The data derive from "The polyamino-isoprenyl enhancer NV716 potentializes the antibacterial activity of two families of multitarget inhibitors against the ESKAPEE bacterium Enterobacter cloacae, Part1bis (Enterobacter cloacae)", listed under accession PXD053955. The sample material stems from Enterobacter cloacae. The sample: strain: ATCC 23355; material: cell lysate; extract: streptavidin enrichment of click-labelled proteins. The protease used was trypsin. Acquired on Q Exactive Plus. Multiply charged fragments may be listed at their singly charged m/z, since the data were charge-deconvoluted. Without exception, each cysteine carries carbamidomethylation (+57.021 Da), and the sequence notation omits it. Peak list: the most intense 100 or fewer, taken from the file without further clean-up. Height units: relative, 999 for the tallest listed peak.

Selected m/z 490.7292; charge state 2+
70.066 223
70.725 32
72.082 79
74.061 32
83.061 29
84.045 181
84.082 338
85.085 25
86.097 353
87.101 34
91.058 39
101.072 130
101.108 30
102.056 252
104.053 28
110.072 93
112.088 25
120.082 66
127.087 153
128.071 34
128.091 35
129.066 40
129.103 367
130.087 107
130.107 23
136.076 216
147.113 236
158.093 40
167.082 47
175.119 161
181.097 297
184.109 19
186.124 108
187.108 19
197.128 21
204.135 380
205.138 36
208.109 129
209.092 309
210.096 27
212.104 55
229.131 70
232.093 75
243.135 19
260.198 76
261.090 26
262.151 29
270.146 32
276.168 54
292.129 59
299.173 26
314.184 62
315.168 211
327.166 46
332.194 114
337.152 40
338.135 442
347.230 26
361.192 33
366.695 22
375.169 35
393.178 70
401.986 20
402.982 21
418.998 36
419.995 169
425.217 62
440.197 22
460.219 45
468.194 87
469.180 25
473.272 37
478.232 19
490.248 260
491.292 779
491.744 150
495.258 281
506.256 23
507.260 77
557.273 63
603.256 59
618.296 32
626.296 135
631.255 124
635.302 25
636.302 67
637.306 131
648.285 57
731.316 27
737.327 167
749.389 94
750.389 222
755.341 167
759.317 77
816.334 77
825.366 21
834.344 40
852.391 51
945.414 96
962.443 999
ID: QPEMYQGK (near certain)
Mods: none
Monoisotopic mass: 979.4433 Da
Precursor mass error: +0.5 ppm
Intensity explained: 47%
Cleavages seen: 7 of 7
Precursor neutral mass: 979.444 Da
Ion assignments:
147.11,y1
204.14,y2
332.19,y3
495.26,y4
626.30,y5
755.34,y6
852.39,y7
834.34,b7
129.10,y1-H2O
130.09,y1-NH3
186.12,y2-H2O
187.11,y2-NH3
314.18,y3-H2O
315.17,y3-NH3
478.23,y4-NH3
737.33,y6-H2O
208.11,b2-H2O
209.09,b2-NH3
337.15,b3-H2O
338.14,b3-NH3
468.19,b4-H2O
469.18,b4-NH3
631.26,b5-H2O
759.32,b6-H2O
816.33,b7-H2O
101.07,a1
327.17,a3
70.07,immonium P
84.05,immonium E-H2O
84.08,immonium K-NH3
101.11,immonium K
102.06,immonium E
104.05,immonium M
136.08,immonium Y
85.09,immonium K-NH3 isotope
130.11,y1-H2O isotope
205.14,y2 isotope
210.10,b2-NH3 isotope